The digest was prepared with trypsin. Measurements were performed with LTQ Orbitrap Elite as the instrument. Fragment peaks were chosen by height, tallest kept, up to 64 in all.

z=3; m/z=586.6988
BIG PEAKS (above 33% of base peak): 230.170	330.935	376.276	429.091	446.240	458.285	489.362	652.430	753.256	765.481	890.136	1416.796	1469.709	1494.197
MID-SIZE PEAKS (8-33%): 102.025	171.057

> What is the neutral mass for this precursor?
It comes to 1757.075 Da, via (m/z − 1.00728) × 3.

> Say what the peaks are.
376.276 y(1)+, 458.285 b(2)+, 489.362 y(2)+, 765.481 b(5)+, 230.170 whole tag, 652.430 y(3)+

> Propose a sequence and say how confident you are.
(tmt)-IDPPLIIDYLK(tmt)
Certainty: very high, 99%